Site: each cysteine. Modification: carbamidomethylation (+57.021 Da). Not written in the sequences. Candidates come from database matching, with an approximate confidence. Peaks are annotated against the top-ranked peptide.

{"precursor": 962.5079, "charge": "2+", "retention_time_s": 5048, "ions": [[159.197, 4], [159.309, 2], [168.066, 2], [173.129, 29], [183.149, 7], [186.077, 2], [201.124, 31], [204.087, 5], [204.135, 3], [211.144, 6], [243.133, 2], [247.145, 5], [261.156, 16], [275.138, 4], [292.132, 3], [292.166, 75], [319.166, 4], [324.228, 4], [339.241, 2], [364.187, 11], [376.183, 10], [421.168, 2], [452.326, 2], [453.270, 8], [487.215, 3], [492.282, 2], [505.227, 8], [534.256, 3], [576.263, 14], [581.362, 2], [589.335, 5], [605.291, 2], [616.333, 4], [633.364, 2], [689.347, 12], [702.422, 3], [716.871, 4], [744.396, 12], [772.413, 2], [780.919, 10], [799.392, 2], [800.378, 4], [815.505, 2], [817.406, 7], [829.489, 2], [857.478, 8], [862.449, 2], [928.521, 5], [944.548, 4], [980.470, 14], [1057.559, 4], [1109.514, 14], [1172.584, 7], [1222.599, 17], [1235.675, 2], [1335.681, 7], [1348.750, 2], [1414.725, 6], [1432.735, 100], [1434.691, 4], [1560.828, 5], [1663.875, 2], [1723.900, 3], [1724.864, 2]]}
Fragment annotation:
mz,ion
173.129,a2
183.149,PI-CO internal
201.124,b2
204.135,y2
211.144,PI internal
243.133,LE internal
261.156,y3
292.132,YQ internal
292.166,YK internal
324.228,PIL internal
339.241,KPI internal
364.187,b3
376.183,y4
452.326,KPIL internal
453.270,PILE internal
487.215,y5-H2O
492.282,b4
505.227,y5
534.256,LEYQ internal
576.263,y6
589.335,b5
616.333,PILEY internal
689.347,y7
702.422,b6
716.871,y13 2+
744.396,PILEYQ internal
772.413,y14-NH3 2+
780.919,y14 2+
799.392,y8-H2O
800.378,y8-NH3
815.505,b7
817.406,y8
862.449,y15 2+
944.548,b8
980.470,y9
1109.514,y10
1222.599,y11
1235.675,b10
1335.681,y12
1348.750,b11
1414.725,y13-H2O
1432.735,y13
1560.828,y14
1663.875,b14
1723.900,y15
Peptide call: SIYKPILEYQLAEDGGK
ID confidence: 0.99
Modifications: none | Molecular formula: C88H138N20O28 | Calculated mass: 1922.9989 Da | Bonds covered: 14 of 16 | Neutral mass: 1923.001 Da

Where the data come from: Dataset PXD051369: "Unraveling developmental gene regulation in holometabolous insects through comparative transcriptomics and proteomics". Organism(s): Bombyx mori. The enzyme used for digestion was trypsin. The mass spectrometer used was Orbitrap Exploris 480, with HCD as the fragmentation method.